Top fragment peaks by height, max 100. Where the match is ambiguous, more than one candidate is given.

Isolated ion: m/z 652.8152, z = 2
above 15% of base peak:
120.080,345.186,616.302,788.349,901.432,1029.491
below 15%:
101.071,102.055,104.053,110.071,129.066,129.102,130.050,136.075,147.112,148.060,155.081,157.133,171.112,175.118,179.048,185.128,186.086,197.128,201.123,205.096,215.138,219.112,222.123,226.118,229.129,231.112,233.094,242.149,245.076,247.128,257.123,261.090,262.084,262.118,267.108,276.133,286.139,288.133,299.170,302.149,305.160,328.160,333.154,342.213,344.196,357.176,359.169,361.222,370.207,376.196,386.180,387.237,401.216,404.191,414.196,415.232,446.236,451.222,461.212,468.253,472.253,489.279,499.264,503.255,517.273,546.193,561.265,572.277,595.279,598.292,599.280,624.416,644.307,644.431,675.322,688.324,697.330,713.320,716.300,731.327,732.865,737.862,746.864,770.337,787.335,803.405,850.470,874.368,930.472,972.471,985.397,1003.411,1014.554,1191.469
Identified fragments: 101.071: a2 | 120.080: imm(F) | 129.066: b2 | 157.133: int(AL-CO) | 171.112: int(LG) | 175.118: y1 | 185.128: int(AL) | 205.096: int(FG) | 219.112: int(AF) | 242.149: int(GAL) | 276.133: b3 | 286.139: int(LGD) | 299.170: int(GALG) | 305.160: a4 | 328.160: y3-NH3 | 333.154: b4 | 345.186: y3 | 357.176: int(ALGD) | 376.196: a5 | 386.180: b5-H2O | 404.191: b5 | 446.236: y4 | 451.222: y9^2 | 489.279: a6 | 499.264: b6-H2O | 503.255: y5 | 517.273: b6 | 598.292: y6-H2O | 599.280: y6-NH3 | 616.302: y6 | 713.320: y7-H2O | 731.327: y7 | 770.337: y8-H2O | 788.349: y8 | 901.432: y9 | 972.471: y10 | 1029.491: y11
Putative IDs:
#1 GAFGALGDP(ox)GTP(ox)GR, 0.75
#2 something else, 0.25
Neutral mass: 1303.616 Da

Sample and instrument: Organism: Actinia fragacea. Sample details: extract: SDT buffer protein extract, trypsin digest. The protease here was trypsin. Instrument for these spectra: Q Exactive HF.